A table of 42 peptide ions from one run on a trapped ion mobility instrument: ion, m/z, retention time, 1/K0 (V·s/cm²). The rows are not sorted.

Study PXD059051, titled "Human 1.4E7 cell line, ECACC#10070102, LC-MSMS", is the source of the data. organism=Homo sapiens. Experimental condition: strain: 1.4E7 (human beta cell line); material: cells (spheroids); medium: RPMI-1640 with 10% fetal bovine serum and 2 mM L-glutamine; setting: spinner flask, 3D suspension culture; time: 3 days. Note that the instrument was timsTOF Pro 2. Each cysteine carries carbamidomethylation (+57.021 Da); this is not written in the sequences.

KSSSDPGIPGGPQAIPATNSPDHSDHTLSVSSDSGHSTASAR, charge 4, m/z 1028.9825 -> 1/K0 1.179, RT 17.8 min
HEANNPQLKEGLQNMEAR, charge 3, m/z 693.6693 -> 1/K0 0.882, RT 15.8 min
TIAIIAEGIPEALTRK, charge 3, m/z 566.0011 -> 1/K0 0.867, RT 36.4 min
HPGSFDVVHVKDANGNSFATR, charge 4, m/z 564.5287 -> 1/K0 0.873, RT 18.8 min
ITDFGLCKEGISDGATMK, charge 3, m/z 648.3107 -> 1/K0 0.904, RT 25.8 min
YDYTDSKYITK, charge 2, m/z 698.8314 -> 1/K0 0.982, RT 15.7 min
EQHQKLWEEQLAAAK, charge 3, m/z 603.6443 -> 1/K0 0.853, RT 20.2 min
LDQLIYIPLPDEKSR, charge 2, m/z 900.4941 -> 1/K0 1.124, RT 36.1 min
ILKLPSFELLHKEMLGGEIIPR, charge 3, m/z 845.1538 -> 1/K0 1.041, RT 39.0 min
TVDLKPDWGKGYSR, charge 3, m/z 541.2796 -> 1/K0 0.827, RT 19.6 min
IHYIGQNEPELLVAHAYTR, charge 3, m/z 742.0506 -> 1/K0 0.995, RT 29.6 min
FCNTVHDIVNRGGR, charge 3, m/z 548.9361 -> 1/K0 0.780, RT 14.3 min
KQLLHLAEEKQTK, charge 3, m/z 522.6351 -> 1/K0 0.799, RT 9.1 min
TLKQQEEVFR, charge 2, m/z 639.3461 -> 1/K0 0.923, RT 13.0 min
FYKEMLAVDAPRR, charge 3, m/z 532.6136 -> 1/K0 0.825, RT 20.1 min
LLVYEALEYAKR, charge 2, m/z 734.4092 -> 1/K0 1.057, RT 33.9 min
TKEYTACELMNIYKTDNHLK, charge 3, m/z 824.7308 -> 1/K0 1.025, RT 29.3 min
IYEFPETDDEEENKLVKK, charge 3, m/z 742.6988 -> 1/K0 0.907, RT 22.2 min
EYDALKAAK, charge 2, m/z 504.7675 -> 1/K0 0.822, RT 9.8 min
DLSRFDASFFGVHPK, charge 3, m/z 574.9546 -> 1/K0 0.852, RT 33.8 min
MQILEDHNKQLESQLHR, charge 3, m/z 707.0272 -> 1/K0 0.923, RT 19.1 min
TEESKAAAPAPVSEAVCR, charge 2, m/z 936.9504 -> 1/K0 1.112, RT 14.1 min
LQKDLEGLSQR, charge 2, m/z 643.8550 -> 1/K0 0.946, RT 13.8 min
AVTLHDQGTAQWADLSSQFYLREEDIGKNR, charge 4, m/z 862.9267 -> 1/K0 1.035, RT 34.3 min
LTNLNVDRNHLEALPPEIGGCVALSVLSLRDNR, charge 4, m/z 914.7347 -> 1/K0 1.100, RT 40.2 min
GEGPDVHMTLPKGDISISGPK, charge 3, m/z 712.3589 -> 1/K0 0.913, RT 27.5 min
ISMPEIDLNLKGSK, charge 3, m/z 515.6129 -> 1/K0 0.781, RT 32.5 min
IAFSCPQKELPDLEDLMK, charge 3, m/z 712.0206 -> 1/K0 0.866, RT 38.8 min
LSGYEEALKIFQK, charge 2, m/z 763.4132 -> 1/K0 1.067, RT 35.1 min
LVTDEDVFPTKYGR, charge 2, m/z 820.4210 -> 1/K0 1.077, RT 24.9 min
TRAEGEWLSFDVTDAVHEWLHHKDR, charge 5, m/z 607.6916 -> 1/K0 0.841, RT 39.9 min
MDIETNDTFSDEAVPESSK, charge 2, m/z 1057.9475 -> 1/K0 1.153, RT 25.4 min
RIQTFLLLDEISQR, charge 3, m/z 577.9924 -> 1/K0 0.833, RT 38.8 min
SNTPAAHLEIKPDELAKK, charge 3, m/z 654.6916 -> 1/K0 0.876, RT 18.2 min
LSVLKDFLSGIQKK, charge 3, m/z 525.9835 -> 1/K0 0.814, RT 35.1 min
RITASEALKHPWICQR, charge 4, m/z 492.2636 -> 1/K0 0.804, RT 20.2 min
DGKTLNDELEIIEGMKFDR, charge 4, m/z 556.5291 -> 1/K0 0.842, RT 38.4 min
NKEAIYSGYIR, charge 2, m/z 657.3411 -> 1/K0 0.949, RT 18.5 min
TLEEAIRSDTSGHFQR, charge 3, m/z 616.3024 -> 1/K0 0.859, RT 21.0 min
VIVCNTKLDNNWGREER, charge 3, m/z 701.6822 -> 1/K0 0.912, RT 18.1 min
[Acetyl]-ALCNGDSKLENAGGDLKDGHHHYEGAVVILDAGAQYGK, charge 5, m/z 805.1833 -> 1/K0 1.035, RT 29.8 min
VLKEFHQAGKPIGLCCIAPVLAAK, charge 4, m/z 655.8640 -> 1/K0 0.992, RT 30.7 min